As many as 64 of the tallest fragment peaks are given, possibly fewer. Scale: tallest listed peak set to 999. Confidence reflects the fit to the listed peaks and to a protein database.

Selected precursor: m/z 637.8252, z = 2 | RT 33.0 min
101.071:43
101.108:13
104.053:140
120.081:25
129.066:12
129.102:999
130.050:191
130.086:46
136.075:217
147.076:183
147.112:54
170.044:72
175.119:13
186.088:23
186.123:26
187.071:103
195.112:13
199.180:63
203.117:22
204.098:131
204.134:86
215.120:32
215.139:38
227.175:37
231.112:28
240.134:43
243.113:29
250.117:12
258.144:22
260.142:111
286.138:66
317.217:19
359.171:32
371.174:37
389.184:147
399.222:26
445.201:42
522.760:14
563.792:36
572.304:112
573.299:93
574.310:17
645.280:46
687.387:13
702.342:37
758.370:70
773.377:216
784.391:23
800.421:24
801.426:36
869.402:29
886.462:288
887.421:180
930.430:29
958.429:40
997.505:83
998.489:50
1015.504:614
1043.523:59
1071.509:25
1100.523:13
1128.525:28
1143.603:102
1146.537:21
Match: MKEIAEAYLGK, carrying a sodium ion in place of a proton (+21.982 Da) at an undetermined site
How sure: 90%
Fragment ions: 101.11: K immonium | 104.05: M immonium | 129.10: y1-H2O+ | 130.09: y1-NH3+ | 136.08: Y immonium | 147.11: y1+ | 186.12: y2-H2O+ | 204.13: y2+ | 240.13: internal KE-H2O | 243.11: b2-NH3+ | 258.14: internal KE | 260.14: b2+ | 317.22: y3+ | 371.17: b3-H2O+ | 389.18: b3+ | 563.79: y10-NH3++ | 572.30: y10++ | 573.30: b5+ | 702.34: y6+ | 773.38: y7+ | 886.46: y8+ | 930.43: a8+ | 958.43: b8+ | 1015.50: y9+ | 1043.52: a9+ | 1071.51: b9+ | 1128.53: b10+ | 1143.60: y10+

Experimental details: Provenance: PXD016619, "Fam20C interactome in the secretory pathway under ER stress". Sample species: Homo sapiens. Experimental condition: strain: HepG2; material: cells; genotype: FLAG-tagged Fam20C overexpression; extract: anti-FLAG immunoprecipitation, in-gel digest. Peptides were produced with trypsin as the protease. The measurements used Q Exactive as the mass spectrometer and HCD for fragmentation.